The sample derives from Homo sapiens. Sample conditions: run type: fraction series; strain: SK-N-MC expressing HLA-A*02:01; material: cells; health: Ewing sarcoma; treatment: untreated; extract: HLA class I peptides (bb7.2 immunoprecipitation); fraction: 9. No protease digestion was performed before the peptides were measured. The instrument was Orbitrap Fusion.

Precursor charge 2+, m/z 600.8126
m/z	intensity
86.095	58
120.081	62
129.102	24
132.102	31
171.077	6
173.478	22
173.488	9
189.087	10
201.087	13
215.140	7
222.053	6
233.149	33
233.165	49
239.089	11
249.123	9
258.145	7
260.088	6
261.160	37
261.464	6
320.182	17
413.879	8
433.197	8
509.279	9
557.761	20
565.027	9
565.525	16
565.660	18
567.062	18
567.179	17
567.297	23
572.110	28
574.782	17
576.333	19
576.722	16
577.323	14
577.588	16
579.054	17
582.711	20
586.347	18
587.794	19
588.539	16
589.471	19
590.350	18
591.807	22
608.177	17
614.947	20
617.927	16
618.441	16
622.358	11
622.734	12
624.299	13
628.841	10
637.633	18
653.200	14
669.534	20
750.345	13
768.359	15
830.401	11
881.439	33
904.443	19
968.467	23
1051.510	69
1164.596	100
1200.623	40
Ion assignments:
86.10: imm L/I
120.08: imm F
132.10: y1+
215.14: y2-H2O+
233.15: y2+
233.17: a2+
258.15: internal SGL
260.09: internal DSG
261.16: b2+
320.18: y3+
509.28: b4+
577.32: y6+
591.81: parent-H2O++
624.30: b5+
750.35: b7-H2O+
768.36: b7+
881.44: b8+
968.47: b9+
1051.51: b10-H2O+
1200.62: parent+
Putative IDs: {"FLFTDSGLSTL": 0.99}
Theoretical neutral mass: 1199.6074 Da; Precursor mass error: +2.7 ppm; Protein match: NBAS subunit of NRZ tethering complex (NBAS, A2RRP1); Protein's organism: Homo sapiens; Stretches of unproven order: F1-L2, F3-T4, S6-G7